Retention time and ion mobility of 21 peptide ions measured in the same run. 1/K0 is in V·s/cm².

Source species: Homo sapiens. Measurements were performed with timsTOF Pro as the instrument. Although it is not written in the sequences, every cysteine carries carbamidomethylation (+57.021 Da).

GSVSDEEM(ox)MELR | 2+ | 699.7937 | 37.9 min | 0.962
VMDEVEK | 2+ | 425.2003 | 19.7 min | 0.777
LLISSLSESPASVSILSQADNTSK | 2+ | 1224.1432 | 83.0 min | 1.298
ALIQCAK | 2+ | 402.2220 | 20.8 min | 0.768
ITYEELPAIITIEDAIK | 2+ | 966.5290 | 102.3 min | 1.191
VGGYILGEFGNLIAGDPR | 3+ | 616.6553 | 94.2 min | 0.879
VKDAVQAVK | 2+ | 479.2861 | 11.8 min | 0.828
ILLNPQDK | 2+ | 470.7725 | 33.9 min | 0.842
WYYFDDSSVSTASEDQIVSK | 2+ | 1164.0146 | 72.0 min | 1.273
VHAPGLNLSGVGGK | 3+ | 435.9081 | 41.8 min | 0.756
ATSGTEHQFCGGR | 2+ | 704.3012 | 13.9 min | 0.976
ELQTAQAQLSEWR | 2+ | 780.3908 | 52.6 min | 1.050
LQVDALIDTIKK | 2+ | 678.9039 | 64.3 min | 1.013
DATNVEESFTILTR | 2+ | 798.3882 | 74.8 min | 1.047
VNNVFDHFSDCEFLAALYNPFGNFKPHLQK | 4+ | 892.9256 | 98.4 min | 1.040
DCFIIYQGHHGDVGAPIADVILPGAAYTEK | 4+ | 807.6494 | 83.5 min | 1.067
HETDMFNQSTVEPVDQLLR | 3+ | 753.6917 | 71.9 min | 0.915
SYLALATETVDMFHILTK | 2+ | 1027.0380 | 103.3 min | 1.283
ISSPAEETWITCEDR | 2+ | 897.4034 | 55.4 min | 1.091
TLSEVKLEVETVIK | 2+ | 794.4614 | 64.2 min | 1.114
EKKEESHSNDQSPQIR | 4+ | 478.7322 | 2.2 min | 0.794